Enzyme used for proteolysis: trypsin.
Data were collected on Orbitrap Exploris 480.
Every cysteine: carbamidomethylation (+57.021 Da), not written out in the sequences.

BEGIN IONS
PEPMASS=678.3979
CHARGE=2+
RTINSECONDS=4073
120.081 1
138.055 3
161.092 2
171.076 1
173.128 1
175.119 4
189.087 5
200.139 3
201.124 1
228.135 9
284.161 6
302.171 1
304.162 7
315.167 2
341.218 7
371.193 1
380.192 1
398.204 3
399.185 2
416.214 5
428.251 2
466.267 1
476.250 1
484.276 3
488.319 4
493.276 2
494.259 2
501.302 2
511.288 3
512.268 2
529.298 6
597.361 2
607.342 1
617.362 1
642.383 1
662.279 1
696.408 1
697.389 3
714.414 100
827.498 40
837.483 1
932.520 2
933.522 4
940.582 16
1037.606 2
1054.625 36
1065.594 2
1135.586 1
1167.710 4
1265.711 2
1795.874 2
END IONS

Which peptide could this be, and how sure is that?
TSINLLPETVLR 99%

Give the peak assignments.
161.092 -> a2; 171.076 -> b2-H2O; 173.128 -> int. SI-CO; 175.119 -> y1; 189.087 -> b2; 200.139 -> int. IN-CO; 201.124 -> int. SI; 228.135 -> int. IN; 284.161 -> b3-H2O; 302.171 -> b3; 315.167 -> int. SIN; 341.218 -> int. INL; 398.204 -> b4-H2O; 399.185 -> b4-NH3; 416.214 -> b4; 428.251 -> int. SINL; 488.319 -> y4; 501.302 -> a5; 511.288 -> b5-H2O; 512.268 -> b5-NH3; 529.298 -> b5; 617.362 -> y5; 642.383 -> b6; 696.408 -> y6-H2O; 697.389 -> y6-NH3; 714.414 -> y6; 827.498 -> y7; 940.582 -> y8; 1037.606 -> y9-NH3; 1054.625 -> y9; 1167.710 -> y10

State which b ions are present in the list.
b2, b3, b4, b5 and b6.

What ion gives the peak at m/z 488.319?
The annotation at m/z 488.319 is y4, which stands for the last 4 residues (TVLR), charge 1+.